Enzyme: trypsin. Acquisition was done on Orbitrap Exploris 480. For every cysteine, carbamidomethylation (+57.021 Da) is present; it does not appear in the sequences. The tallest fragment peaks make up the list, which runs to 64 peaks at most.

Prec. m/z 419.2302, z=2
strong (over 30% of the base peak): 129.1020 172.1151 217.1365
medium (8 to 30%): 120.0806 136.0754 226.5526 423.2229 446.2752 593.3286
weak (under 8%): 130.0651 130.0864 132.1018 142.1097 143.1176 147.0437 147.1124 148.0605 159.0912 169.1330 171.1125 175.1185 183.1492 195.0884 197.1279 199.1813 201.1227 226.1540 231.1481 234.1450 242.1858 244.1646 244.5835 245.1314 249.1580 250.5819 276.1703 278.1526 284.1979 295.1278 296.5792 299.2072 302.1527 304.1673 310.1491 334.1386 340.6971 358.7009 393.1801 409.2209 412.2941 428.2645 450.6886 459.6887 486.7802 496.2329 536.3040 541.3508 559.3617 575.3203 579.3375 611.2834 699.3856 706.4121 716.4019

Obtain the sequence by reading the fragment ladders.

The 2+ precursor at m/z 419.2302 corresponds to a neutral mass of 836.446 Da.

y series, reading in from the C-terminus, initial value water plus a proton (19.018):
y1 148.0605: +129.0427 = E
y2 295.1278: +147.0673 = F
y3 423.2229: +128.0951 = K
y4 536.3040: +113.0811 = L/I
y5 593.3286: +57.0246 = G
y6 706.4121: +113.0835 = L/I
Between the last y ion and the whole peptide (MH+): 131.04 = M

The b ions, taken from the N-terminus, build up from a proton (1.007):
b2 245.1314: +244.1241 = maybe F + P, or L/I + M; order not shown
b3 302.1527: +57.0213 = G

Sequence matched: MLGIKFE (theoretical mass 836.447 Da). The mass differences alone cannot distinguish L from I.

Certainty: 99%
Annotation: F immonium 120.0806 | y(1) 148.0605 | a(2) 217.1365 | b(2) 245.1314 | int LGI 284.1979 | y(2) 295.1278 | int GIK 299.2072 | b(3) 302.1527 | int LGIK 412.2941 | y(3) 423.2229 | int GIKF 446.2752 | y(4) 536.3040 | y(5)-18 575.3203 | y(5) 593.3286 | y(6) 706.4121